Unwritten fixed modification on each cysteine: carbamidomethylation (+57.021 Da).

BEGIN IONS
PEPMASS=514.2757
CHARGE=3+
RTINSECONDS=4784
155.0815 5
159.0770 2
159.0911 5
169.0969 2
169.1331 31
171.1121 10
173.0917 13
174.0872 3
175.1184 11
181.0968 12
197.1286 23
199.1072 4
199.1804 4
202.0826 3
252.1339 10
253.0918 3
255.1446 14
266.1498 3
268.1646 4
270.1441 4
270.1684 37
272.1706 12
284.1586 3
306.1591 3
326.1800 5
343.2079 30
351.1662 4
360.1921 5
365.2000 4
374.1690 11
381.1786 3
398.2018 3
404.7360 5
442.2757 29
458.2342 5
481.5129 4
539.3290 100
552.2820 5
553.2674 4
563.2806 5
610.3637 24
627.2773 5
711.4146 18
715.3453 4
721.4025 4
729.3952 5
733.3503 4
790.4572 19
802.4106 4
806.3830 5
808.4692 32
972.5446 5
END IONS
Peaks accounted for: 175.12 = y1 | 272.17 = y2 | 343.21 = y3 | 442.28 = y4 | 539.33 = y5 | 270.17 = y5^2 | 610.36 = y6 | 711.41 = y7 | 808.47 = y8 | 404.74 = y8^2 | 173.09 = b2 | 374.17 = b4 | 733.35 = b7 | 255.14 = y2-NH3 | 326.18 = y3-NH3 | 790.46 = y8-H2O | 155.08 = b2-H2O | 552.28 = b6-H2O | 715.35 = b7-H2O | 169.10 = int AP | 169.13 = int PV-CO | 171.11 = int VA | 174.09 = int NS-CO | 181.10 = int PT-H2O | 197.13 = int PV | 199.11 = int PT | 202.08 = int NS | 252.13 = int PTA-H2O | 266.15 = int SPV-H2O | 268.16 = int APV | 270.14 = int PTA | 284.16 = int SPV | 360.19 = int PVY | 398.20 = int NSPV
Candidate: ATNSPVYPTAPVAPR
How sure: 99%
Modifications: none; Calculated mass: 1539.8045 Da; Error: +0.5 ppm; Matched intensity: 87%; Source protein: Probable permease of ABC sugar transporter (PA3189, Q9HZ49); Location: 2-16; Species: Pseudomonas aeruginosa; Order not shown by the fragments: A1-T2, N3-S4, P5-Y7

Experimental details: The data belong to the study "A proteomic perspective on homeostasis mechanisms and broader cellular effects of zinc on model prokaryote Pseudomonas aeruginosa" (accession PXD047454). Origin (species): Pseudomonas aeruginosa PAO1. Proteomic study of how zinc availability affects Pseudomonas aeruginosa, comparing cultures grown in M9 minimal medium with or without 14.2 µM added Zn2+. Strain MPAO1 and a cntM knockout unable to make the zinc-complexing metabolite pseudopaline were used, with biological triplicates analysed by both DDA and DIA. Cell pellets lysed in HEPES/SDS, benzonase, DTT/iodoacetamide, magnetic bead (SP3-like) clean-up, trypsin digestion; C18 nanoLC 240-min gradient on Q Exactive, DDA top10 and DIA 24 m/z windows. Experimental condition: material: cells; medium: M9 minimal medium; time: 16 h (mid-log phase). For digestion, trypsin was used. Measurements were performed with Q Exactive as the instrument.